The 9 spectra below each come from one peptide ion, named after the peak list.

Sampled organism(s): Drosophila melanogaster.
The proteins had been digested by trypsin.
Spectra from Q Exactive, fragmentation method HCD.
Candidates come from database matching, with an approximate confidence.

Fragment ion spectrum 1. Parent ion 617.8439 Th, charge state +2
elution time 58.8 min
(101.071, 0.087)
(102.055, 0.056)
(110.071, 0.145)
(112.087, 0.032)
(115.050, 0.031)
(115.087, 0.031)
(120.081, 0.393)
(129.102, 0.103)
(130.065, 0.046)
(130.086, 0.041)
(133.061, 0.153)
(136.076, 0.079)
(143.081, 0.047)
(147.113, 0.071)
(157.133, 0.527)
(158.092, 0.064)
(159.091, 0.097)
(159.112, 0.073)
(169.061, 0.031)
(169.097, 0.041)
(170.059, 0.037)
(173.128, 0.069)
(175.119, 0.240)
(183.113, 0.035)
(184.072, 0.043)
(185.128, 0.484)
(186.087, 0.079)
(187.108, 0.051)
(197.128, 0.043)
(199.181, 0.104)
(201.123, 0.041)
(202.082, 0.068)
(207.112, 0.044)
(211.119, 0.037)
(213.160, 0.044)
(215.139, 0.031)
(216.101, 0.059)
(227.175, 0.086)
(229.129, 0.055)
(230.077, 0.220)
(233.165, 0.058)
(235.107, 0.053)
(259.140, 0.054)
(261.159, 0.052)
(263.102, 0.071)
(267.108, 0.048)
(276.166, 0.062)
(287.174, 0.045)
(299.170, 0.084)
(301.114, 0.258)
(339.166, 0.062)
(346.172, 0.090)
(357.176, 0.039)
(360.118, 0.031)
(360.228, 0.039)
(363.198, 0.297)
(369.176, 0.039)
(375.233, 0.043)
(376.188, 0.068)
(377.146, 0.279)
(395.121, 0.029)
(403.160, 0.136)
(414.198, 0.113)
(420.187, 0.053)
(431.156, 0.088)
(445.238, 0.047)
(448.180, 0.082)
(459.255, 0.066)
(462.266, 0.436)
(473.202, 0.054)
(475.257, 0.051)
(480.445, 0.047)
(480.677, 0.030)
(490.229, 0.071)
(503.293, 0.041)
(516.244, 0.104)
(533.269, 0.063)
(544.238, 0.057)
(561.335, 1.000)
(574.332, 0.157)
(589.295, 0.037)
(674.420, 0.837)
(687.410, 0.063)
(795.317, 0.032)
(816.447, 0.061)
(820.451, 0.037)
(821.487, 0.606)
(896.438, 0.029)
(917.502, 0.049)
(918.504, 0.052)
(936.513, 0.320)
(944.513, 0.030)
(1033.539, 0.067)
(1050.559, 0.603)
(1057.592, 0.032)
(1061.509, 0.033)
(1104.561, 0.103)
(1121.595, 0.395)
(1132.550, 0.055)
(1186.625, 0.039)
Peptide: IANDFIVVSTR (confidence 99%)
PTMs: none
Cleavages seen: 10 of 10
Interpreted peaks: immonium R-NH3 (112.087), immonium F (120.081), a(2) (157.133), y(1)-NH3 (158.092), int. VS-CO (159.112), int. VS-H2O (169.097), y(1) (175.119), b(2) (185.128), int. AN (186.087), int. VS (187.108), int. ND-CO (202.082), int. IV (213.160), int. ND (230.077), int. FI-CO (233.165), int. DF-CO (235.107), y(2)-NH3 (259.140), int. FI (261.159), int. DF (263.102), y(2) (276.166), b(3) (299.170), int. AND (301.114), y(3)-NH3 (346.172), int. FIV (360.228), y(3) (363.198), int. DFI (376.188), int. NDF (377.146), b(4) (414.198), y(4)-NH3 (445.238), int. ANDF (448.180), y(4) (462.266), int. DFIV (475.257), int. NDFI (490.229), b(5)-NH3 (544.238), y(5) (561.335), y(6) (674.420), y(7) (821.487), y(8)-H2O (918.504), y(8) (936.513), y(9)-NH3 (1033.539), y(9) (1050.559), y(10)-NH3 (1104.561), y(10) (1121.595)

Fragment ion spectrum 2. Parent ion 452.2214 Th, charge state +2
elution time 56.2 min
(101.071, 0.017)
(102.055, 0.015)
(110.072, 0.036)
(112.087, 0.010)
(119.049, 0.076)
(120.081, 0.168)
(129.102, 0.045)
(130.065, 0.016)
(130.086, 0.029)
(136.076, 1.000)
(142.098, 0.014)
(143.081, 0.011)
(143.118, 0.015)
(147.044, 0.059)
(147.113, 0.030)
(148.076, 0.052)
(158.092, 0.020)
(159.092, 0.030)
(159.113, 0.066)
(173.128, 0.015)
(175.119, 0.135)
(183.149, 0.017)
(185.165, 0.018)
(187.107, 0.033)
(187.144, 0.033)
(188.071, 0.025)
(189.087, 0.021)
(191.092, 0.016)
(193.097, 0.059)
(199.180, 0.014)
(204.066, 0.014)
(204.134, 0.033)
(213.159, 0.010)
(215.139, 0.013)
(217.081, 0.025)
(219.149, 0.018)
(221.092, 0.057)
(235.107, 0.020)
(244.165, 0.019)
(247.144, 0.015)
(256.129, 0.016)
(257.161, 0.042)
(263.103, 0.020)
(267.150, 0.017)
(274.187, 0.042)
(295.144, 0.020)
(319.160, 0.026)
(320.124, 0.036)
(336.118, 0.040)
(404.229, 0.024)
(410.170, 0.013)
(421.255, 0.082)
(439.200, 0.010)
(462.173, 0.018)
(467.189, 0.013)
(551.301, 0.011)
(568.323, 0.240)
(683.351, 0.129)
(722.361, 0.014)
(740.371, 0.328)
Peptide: YGDFFVR (confidence 99%)
PTMs: none
Cleavages seen: 6 of 6
Interpreted peaks: immonium R-NH3 (112.087), immonium F (120.081), immonium Y (136.076), y(1)-NH3 (158.092), y(1) (175.119), a(2) (193.097), int. FV-CO (219.149), b(2) (221.092), int. DF-CO (235.107), int. FV (247.144), y(2)-NH3 (257.161), int. DF (263.103), int. FF-CO (267.150), y(2) (274.187), int. FF (295.144), int. GDF (320.124), b(3) (336.118), y(3)-NH3 (404.229), int. DFF (410.170), y(3) (421.255), int. GDFF (467.189), y(4)-NH3 (551.301), y(4) (568.323), y(5) (683.351), y(6)-H2O (722.361), y(6) (740.371)

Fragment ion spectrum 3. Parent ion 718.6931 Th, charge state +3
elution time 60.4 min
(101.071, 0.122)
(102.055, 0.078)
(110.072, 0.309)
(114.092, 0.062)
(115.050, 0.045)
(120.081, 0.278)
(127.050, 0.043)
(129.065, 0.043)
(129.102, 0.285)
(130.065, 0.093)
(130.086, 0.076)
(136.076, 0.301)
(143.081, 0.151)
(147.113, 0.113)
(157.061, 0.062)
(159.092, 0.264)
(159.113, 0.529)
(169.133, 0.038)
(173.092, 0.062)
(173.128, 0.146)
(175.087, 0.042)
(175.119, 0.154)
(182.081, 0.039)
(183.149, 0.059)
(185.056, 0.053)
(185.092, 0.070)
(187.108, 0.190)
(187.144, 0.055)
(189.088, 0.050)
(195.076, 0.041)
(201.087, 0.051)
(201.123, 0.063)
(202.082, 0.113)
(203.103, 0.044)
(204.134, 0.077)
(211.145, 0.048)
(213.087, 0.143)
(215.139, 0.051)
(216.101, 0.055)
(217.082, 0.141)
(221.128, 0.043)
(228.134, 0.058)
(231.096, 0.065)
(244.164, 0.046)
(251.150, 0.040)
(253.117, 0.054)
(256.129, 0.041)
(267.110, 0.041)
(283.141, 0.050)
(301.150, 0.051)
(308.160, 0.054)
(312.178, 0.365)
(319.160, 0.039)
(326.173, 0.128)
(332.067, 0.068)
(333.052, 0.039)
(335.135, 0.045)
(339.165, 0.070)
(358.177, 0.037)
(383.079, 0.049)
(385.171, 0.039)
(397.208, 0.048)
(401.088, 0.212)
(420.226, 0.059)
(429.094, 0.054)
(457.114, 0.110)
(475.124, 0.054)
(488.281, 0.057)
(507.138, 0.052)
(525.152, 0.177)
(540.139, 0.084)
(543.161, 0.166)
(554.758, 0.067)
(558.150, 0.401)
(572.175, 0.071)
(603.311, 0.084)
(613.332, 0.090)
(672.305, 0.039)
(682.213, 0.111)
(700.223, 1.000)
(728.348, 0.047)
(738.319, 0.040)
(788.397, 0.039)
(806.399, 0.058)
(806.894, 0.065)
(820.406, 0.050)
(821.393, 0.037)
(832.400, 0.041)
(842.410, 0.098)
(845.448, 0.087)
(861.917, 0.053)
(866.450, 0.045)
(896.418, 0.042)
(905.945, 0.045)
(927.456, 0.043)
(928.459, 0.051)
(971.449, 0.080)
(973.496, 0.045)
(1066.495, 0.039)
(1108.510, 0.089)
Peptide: ETLAQGVAYLHEGLSASDHR (confidence 99%)
PTMs: none
Cleavages seen: 10 of 19
Interpreted peaks: immonium Q (101.071), a(1) (102.055), immonium H (110.072), immonium Y (136.076), y(1) (175.119), a(2) (203.103), b(2)-H2O (213.087), int. GVA (228.134), b(2) (231.096), y(2) (312.178), b(3)-H2O (326.173), b(4)-H2O (397.208), y(10)²⁺ (554.758), y(6) (672.305), y(13)²⁺ (728.348), y(15)²⁺ (806.399), y(15)²⁺ isotope (806.894), y(8) (842.410), y(16)-NH3²⁺ (861.917), y(17)²⁺ (905.945), y(9) (971.449), y(10) (1108.510)

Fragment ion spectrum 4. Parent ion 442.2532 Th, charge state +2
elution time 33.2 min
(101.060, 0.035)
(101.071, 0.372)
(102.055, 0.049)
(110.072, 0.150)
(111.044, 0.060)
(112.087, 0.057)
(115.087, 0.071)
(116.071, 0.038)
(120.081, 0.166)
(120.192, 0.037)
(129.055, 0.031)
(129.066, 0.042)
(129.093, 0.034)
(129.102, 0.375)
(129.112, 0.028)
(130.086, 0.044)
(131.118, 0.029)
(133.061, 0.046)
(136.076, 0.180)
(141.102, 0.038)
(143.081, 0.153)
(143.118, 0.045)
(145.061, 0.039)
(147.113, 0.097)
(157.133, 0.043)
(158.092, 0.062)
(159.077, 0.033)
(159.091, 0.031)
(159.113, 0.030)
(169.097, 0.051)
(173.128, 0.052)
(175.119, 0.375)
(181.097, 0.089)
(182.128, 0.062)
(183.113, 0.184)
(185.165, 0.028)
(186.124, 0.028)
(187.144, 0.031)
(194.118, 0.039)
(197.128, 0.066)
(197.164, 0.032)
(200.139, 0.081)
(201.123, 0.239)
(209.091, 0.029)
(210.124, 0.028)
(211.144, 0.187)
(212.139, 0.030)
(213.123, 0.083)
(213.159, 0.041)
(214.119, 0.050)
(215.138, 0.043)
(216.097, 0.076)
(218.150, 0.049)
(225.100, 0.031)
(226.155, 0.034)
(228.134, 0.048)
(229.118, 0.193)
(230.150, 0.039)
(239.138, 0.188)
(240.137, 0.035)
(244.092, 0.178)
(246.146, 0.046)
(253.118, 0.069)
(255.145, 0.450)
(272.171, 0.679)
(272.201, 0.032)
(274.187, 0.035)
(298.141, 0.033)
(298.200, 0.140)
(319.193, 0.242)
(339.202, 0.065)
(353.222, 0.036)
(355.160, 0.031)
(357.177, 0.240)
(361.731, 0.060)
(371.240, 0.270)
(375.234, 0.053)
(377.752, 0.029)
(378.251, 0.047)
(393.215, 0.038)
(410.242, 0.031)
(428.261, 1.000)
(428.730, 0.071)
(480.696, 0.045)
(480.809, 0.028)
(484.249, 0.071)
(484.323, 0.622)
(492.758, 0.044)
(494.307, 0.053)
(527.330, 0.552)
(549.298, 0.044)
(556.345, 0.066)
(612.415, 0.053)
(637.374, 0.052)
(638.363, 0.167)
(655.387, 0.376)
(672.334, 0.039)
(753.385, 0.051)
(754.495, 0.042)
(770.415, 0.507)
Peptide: IDQVGVPR (confidence 99%)
PTMs: none
Cleavages seen: 7 of 7
Interpreted peaks: immonium Q (101.071), immonium R-NH3 (112.087), immonium R (129.112), y(1)-NH3 (158.092), y(1) (175.119), int. VP (197.128), int. QV-CO (200.139), a(2) (201.123), int. DQ-CO (216.097), int. QV (228.134), b(2) (229.118), int. DQ (244.092), y(2)-NH3 (255.145), y(2) (272.171), b(3) (357.177), y(3) (371.240), y(4) (428.261), y(5) (527.330), y(6)-NH3 (638.363), y(6) (655.387), y(7)-NH3 (753.385), y(7) (770.415)

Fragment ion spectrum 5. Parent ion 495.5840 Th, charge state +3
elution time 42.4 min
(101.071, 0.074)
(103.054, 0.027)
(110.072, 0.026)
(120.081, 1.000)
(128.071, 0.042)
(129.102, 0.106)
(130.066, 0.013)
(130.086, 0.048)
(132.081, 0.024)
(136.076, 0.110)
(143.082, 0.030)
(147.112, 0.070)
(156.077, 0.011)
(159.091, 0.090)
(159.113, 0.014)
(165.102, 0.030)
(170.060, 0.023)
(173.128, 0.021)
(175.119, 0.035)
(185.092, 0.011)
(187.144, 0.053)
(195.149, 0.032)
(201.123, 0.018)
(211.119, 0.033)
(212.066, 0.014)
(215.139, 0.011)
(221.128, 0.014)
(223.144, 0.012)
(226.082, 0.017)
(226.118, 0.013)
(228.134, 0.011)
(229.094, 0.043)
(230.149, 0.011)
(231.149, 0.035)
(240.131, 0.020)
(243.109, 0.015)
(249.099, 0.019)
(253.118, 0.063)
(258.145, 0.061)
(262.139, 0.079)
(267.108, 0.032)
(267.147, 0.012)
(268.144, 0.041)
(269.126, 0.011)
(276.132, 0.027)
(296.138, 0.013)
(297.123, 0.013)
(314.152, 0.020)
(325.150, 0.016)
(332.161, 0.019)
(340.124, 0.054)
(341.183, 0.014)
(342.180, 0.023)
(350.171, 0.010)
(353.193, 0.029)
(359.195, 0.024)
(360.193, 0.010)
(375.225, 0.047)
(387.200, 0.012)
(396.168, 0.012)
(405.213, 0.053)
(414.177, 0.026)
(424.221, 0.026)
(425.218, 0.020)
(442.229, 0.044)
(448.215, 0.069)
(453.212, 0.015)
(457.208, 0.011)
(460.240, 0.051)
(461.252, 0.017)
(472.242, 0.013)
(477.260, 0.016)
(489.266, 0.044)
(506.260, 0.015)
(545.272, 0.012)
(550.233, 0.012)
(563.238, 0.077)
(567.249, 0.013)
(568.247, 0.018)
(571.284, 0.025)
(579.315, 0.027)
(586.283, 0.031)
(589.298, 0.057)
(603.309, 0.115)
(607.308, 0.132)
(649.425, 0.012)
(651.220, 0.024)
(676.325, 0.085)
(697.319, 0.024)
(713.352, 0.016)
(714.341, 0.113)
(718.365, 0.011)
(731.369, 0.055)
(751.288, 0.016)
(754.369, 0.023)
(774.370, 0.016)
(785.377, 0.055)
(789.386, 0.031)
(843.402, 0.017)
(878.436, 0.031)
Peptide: KETTFFQNNLDK (confidence 99%)
PTMs: none
Cleavages seen: 10 of 11
Interpreted peaks: immonium Q (101.071), immonium F (120.081), y(1)-H2O (129.102), y(1)-NH3 (130.086), y(1) (147.112), int. NL (228.134), int. NN (229.094), a(2) (230.149), b(2)-H2O (240.131), int. QN (243.109), b(2) (258.145), y(2) (262.139), int. FQ (276.132), int. TTF-H2O (332.161), b(3)-H2O (341.183), int. TTF (350.171), b(3) (359.195), y(3) (375.225), b(4)-H2O (442.229), b(4) (460.240), y(4)-NH3 (472.242), y(4) (489.266), a(5) (579.315), y(5)-NH3 (586.283), b(5)-H2O (589.298), y(5) (603.309), b(5) (607.308), y(6)-H2O (713.352), y(6)-NH3 (714.341), y(6) (731.369), b(6) (754.369), y(7) (878.436)

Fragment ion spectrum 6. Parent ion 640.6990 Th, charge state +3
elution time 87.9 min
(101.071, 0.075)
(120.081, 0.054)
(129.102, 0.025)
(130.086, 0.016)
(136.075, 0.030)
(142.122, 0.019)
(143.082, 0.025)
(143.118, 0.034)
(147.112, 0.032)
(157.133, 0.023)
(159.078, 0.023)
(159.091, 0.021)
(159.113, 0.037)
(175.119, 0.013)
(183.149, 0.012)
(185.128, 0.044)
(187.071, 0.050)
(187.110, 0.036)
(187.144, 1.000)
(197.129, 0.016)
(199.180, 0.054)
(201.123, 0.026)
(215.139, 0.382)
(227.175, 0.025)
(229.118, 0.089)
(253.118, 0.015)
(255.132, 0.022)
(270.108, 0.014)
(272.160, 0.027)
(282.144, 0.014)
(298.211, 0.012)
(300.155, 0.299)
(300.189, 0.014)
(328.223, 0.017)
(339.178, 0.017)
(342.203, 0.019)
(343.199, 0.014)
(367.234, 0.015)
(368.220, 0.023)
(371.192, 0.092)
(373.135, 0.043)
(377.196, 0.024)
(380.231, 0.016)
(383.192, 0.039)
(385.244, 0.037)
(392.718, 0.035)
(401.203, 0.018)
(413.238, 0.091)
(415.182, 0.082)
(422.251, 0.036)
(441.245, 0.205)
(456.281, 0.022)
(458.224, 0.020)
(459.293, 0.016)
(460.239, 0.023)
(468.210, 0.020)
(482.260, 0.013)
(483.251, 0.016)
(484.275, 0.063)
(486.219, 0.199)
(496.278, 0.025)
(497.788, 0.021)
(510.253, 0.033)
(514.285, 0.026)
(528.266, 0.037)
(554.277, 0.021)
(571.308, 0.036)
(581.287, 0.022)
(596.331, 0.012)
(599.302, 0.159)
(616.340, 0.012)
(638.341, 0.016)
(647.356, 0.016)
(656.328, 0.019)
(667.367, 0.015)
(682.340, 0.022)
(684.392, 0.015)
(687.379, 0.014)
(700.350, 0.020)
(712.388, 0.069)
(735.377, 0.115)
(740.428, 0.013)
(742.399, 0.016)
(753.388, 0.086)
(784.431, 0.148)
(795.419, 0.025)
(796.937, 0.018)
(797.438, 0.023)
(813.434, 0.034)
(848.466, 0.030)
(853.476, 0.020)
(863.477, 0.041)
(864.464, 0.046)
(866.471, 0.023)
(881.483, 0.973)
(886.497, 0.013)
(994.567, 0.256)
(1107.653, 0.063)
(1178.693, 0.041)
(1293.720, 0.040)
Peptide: TLIDALDAILPPARPTDK (confidence 99%)
PTMs: none
Cleavages seen: 13 of 17
Interpreted peaks: y(1)-H2O (129.102), y(1)-NH3 (130.086), y(1) (147.112), int. AL-CO (157.133), int. AL (185.128), int. DA (187.071), a(2) (187.144), b(2)-H2O (197.129), int. LI-CO (199.180), int. ID-CO (201.123), b(2) (215.139), int. LI (227.175), int. ID (229.118), int. AIL (298.211), int. IDA (300.155), b(3) (328.223), int. LID (342.203), int. ALDA (371.192), y(7)²⁺ (392.718), int. LIDA (413.238), int. DALD (415.182), int. PPAR (422.251), y(8)²⁺ (441.245), y(4) (460.239), b(5)-H2O (496.278), y(9)²⁺ (497.788), b(5) (514.285), y(5) (616.340), y(12)²⁺ (647.356), y(6) (687.379), b(7) (742.399), y(7) (784.431), b(8)-H2O (795.419), y(15)²⁺ (796.937), y(15)²⁺ isotope (797.438), b(8) (813.434), y(16)²⁺ (853.476), y(8)-H2O (863.477), y(8)-NH3 (864.464), y(8) (881.483), y(9) (994.567), y(10) (1107.653), y(11) (1178.693), y(12) (1293.720)

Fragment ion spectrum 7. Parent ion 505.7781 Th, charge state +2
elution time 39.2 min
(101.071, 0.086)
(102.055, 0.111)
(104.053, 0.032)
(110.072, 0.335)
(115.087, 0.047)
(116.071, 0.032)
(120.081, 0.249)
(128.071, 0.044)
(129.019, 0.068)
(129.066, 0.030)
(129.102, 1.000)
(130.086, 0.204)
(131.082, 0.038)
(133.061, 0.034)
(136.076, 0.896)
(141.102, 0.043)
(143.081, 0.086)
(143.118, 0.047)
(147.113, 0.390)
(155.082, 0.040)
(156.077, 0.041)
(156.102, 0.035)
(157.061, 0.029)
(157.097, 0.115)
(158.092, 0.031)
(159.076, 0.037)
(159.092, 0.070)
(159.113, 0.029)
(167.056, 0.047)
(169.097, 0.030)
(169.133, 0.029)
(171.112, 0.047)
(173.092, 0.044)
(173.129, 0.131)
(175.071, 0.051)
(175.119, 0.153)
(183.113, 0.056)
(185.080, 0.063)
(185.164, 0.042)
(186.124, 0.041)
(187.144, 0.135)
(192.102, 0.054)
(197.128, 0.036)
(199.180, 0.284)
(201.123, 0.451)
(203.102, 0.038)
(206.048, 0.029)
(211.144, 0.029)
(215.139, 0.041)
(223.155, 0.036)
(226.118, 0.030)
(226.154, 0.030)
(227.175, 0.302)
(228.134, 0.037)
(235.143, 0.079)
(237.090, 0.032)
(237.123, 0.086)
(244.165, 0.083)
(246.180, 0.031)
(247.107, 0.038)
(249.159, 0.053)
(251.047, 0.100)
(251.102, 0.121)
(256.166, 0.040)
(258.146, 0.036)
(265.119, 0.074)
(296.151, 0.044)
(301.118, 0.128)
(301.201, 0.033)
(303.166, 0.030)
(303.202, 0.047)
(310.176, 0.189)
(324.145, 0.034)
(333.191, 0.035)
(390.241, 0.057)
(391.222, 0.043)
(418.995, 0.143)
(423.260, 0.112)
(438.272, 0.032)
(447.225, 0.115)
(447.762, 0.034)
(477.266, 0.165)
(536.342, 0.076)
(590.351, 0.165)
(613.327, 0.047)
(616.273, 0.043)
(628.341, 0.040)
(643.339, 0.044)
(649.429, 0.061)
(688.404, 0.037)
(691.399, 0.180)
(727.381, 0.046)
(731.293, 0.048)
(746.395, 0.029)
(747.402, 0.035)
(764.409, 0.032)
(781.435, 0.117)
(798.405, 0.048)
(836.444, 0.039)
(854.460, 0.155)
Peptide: GVYTLSSGVK (confidence 99%)
PTMs: none
Cleavages seen: 7 of 9
Interpreted peaks: a(2) (129.102), y(1)-NH3 (130.086), immonium Y (136.076), y(1) (147.113), b(2) (157.097), y(2) (246.180), y(3) (303.202), y(5) (477.266), y(6) (590.351), y(7) (691.399), y(8)-H2O (836.444), y(8) (854.460)

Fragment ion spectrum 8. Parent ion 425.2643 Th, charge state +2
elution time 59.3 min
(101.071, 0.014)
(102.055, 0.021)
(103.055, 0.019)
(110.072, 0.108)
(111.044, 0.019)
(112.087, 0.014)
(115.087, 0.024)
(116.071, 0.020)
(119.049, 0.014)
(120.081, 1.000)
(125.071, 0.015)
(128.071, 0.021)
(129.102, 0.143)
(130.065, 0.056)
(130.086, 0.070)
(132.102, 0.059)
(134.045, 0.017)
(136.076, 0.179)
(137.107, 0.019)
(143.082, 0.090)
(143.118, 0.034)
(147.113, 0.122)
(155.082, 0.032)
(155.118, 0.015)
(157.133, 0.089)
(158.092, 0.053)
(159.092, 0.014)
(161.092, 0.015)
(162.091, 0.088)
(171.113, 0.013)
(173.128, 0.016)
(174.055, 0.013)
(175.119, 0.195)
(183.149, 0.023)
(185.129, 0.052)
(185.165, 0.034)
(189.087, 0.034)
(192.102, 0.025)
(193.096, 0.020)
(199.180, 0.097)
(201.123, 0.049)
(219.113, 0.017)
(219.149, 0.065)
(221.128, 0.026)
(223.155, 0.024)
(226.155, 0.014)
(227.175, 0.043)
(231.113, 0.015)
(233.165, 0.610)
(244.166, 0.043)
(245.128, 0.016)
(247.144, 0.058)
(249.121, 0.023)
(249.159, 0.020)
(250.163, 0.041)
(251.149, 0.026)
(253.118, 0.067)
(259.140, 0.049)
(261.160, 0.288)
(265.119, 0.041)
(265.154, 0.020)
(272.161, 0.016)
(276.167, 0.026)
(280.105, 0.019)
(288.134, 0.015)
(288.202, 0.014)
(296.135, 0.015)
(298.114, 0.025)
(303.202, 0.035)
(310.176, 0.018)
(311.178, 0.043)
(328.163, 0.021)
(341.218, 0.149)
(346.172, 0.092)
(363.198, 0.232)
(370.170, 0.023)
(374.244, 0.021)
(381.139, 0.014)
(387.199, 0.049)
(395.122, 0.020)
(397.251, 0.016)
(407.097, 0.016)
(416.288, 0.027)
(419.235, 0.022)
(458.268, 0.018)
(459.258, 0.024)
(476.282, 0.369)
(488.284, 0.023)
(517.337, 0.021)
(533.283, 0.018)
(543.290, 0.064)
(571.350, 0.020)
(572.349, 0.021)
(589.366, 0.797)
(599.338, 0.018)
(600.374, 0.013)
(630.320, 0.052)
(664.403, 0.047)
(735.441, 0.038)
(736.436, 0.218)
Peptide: LFLISTR (confidence 99%)
PTMs: none
Cleavages seen: 6 of 6
Interpreted peaks: immonium R-NH3 (112.087), immonium F (120.081), y(1)-NH3 (158.092), int. ST-CO (161.092), int. IS-CO (173.128), y(1) (175.119), int. ST (189.087), int. LI-CO (199.180), int. IS (201.123), int. LI (227.175), a(2) (233.165), y(2)-NH3 (259.140), b(2) (261.160), y(2) (276.167), y(3)-NH3 (346.172), y(3) (363.198), b(3) (374.244), y(4)-H2O (458.268), y(4)-NH3 (459.258), y(4) (476.282), y(5) (589.366), y(6) (736.436)

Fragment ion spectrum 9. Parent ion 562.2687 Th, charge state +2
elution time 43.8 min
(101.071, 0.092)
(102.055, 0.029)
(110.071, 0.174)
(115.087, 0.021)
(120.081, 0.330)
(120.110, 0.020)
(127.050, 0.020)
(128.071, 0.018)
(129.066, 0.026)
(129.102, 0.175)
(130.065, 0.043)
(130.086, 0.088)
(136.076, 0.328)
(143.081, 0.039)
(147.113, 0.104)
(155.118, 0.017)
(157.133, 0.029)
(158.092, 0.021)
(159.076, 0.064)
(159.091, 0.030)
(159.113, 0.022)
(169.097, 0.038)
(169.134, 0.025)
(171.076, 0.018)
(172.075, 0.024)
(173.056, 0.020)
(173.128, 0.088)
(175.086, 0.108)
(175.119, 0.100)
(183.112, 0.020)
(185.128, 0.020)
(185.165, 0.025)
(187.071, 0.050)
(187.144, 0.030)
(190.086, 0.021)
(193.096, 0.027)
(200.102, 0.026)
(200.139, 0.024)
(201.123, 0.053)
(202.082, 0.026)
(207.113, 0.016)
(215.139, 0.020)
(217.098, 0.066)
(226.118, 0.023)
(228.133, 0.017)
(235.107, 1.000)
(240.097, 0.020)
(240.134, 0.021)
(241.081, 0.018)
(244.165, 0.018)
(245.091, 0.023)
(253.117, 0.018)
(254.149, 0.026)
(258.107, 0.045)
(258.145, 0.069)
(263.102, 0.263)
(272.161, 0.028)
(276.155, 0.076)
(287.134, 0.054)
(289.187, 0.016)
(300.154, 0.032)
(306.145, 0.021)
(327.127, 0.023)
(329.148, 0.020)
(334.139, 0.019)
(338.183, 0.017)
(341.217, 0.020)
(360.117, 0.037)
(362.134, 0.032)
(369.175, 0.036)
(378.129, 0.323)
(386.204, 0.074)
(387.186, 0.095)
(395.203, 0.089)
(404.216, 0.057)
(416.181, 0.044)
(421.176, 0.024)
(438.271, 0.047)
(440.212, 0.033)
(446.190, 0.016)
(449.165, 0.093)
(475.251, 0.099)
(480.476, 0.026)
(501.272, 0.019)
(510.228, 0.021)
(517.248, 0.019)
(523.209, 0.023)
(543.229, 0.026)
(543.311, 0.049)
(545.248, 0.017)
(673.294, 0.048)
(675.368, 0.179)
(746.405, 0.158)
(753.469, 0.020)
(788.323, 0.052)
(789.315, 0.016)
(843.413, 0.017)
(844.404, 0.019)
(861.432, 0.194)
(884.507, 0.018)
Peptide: DFDAISAQEK (confidence 99%)
PTMs: none
Cleavages seen: 7 of 9
Interpreted peaks: immonium Q (101.071), immonium E (102.055), immonium F (120.081), y(1)-H2O (129.102), y(1)-NH3 (130.086), y(1) (147.113), int. AI-CO (157.133), int. SA (159.076), int. IS-CO (173.128), int. IS-H2O (183.112), int. AI (185.128), int. DA (187.071), int. AQ (200.102), int. IS (201.123), a(2) (235.107), int. QE-H2O (240.097), b(2)-H2O (245.091), int. AIS-H2O (254.149), int. QE (258.107), y(2)-H2O (258.145), b(2) (263.102), int. AIS (272.161), y(2) (276.155), int. SAQ (287.134), int. DAI (300.154), int. AQE (329.148), int. FDA (334.139), y(6)²⁺ (338.183), b(3)-H2O (360.117), b(3) (378.129), y(3)-H2O (386.204), y(3)-NH3 (387.186), y(3) (404.216), b(4) (449.165), y(4) (475.251), y(6) (675.368), y(7) (746.405), y(8)-NH3 (844.404), y(8) (861.432)